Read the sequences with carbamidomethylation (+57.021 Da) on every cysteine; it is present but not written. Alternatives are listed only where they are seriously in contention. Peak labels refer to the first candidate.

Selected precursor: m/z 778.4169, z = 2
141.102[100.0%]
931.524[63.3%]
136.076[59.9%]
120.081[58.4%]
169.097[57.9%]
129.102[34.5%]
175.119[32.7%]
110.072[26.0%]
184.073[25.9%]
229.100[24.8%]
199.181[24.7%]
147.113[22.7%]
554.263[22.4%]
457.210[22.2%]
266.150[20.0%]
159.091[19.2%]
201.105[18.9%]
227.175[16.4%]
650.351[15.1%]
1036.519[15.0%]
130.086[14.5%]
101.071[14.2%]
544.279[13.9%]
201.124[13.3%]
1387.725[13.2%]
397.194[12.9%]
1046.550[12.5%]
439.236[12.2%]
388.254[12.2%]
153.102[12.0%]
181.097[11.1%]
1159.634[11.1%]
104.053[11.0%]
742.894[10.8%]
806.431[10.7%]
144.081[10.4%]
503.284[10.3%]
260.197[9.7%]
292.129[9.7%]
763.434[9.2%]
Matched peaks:
Imm-Q: 101.071
Imm-M: 104.053
Imm-F: 120.081
y1-H2O+: 129.102
y1-NH3+: 130.086
a2+: 141.102
y1+: 147.113
b2+: 169.097
internal-PM-CO: 201.105
internal-PM: 229.100
y2+: 260.197
b3+: 266.150
y3+: 388.254
b4+: 397.194
internal-PPMI: 439.236
internal-PMID: 457.210
y4+: 503.284
internal-PALFD: 544.279
internal-PPMID: 554.263
y5+: 650.351
y13++: 742.894
y6+: 763.434
y8+: 931.524
y9+: 1046.550
y10+: 1159.634
y12+: 1387.725
Possible sequences:
* APPMIDPALFDQLK (confidence 0.99)
Mods: none
Molecular formula: C72H114N16O20S
Precursor error: +4.9 ppm
Intensity explained: 69%
Cleavages seen: 12 of 13
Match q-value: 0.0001
From protein: Recombination hotspot-binding protein (tsn, Q1K6Z0)
Protein positions: 2-15
Species: Neurospora crassa
Residues the ladder does not order: P7-A8

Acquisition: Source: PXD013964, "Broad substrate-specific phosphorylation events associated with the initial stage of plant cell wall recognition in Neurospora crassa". The sample was sourced from Neurospora crassa. Sample conditions: strain: FGSC 2489; genotype: wild type; medium: Vogel's salts, pre-grown on 2% sucrose; treatment: glucomannodextrins; dose: 2 mM; time: 2 minute. Cleaved with trypsin. What were the spectra measured on? Q Exactive.